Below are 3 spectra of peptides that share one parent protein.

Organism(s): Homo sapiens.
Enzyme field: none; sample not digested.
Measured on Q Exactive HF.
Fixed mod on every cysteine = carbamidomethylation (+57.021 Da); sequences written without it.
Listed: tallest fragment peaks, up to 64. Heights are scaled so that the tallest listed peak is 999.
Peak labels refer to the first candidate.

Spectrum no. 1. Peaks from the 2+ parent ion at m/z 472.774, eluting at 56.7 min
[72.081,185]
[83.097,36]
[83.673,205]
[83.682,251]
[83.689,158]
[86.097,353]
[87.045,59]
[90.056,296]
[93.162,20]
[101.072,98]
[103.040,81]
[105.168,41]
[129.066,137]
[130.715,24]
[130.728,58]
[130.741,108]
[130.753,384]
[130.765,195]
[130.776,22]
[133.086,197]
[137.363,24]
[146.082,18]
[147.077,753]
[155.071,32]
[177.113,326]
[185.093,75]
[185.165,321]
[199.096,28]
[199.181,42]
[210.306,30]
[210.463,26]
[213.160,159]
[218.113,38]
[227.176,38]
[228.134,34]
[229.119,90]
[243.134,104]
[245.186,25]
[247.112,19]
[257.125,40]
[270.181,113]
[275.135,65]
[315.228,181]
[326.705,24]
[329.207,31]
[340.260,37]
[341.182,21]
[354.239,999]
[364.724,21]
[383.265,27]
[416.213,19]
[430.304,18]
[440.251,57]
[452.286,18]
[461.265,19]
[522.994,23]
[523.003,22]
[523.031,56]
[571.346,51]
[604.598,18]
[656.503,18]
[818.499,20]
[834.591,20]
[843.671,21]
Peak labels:
  90.056 y1 +A
  147.077 y2 +G
  218.113 y3 +A
  275.135 y4 +G
  213.160 b2 +IV
  270.181 b3 +G
  383.265 b4 +L
  571.346 b6 +ST
  129.066 y2-18
  257.125 y4-18
  452.286 b5-18
  185.165 a2
  228.134 internal-VGA
  72.081 V immonium
  86.097 L/I immonium
Candidate sequences:
1. IVGLSTVGAGA (prob. 98%)

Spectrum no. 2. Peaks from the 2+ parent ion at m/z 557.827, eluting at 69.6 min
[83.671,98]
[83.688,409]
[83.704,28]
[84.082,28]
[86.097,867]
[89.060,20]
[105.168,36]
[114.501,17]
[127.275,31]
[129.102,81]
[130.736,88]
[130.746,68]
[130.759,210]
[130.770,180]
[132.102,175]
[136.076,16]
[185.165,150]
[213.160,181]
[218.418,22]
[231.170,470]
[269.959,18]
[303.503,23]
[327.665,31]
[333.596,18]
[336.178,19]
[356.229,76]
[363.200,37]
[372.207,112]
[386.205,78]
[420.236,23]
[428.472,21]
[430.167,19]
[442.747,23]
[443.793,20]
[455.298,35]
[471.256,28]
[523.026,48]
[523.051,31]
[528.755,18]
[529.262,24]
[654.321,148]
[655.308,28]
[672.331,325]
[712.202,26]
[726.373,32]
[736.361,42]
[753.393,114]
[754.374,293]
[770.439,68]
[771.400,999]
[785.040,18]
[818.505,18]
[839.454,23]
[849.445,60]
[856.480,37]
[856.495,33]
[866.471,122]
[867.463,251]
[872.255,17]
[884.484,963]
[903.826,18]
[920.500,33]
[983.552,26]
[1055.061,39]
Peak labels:
  132.102 y1 +L
  231.170 y2 +V
  356.229 b4
  471.256 b5 +D
  672.331 b7 +NS
  771.400 b8 +V
  386.205 b8^2
  884.484 b9 +L
  442.747 b9^2
  983.552 b10 +V
  213.160 y2-18
  654.321 b7-18
  655.308 b7-17
  327.665 b7-18^2
  753.393 b8-18
  754.374 b8-17
  866.471 b9-18
  867.463 b9-17
  856.495 a9
  84.082 K-17 immonium
  86.097 L/I immonium
Candidate sequences:
1. GGKIDNSVLVL (prob. 99%)

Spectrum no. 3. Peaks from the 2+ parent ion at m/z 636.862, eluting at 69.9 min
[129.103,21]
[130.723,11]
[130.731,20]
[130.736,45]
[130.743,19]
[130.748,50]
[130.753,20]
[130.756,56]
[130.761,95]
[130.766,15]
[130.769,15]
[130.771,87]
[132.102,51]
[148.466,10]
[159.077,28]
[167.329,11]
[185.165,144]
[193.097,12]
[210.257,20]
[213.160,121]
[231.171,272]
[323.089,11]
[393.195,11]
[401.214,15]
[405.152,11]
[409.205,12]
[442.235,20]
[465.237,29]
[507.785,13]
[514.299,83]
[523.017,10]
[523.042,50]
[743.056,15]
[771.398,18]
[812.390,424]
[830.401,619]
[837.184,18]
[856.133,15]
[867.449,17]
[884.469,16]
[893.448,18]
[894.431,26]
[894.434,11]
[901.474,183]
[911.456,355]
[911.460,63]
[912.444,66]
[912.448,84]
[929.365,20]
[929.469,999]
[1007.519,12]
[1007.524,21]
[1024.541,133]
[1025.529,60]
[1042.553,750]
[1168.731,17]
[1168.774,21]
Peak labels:
  132.102 y1 +L
  231.171 y2 +V
  159.077 b2 +AS
  401.214 b5 +GGK
  514.299 b6 +I
  830.401 b9 +DNS
  929.469 b10 +V
  465.237 b10^2
  1042.553 b11 +L
  213.160 y2-18
  812.390 b9-18
  911.460 b10-18
  912.444 b10-17
  1024.541 b11-18
  1025.529 b11-17
  901.474 a10
Candidate sequences:
1. ASGGKIDNSVLVL (prob. 99%)

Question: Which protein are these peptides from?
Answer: Apoptosis-inducing factor 1, mitochondrial (AIFM1, O95831).

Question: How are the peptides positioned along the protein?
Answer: ASGGKIDNSVLVL (59-71), GGKIDNSVLVL (61-71), IVGLSTVGAGA (72-82).

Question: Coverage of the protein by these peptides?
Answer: Sequence coverage: 24/613 residues, 4%.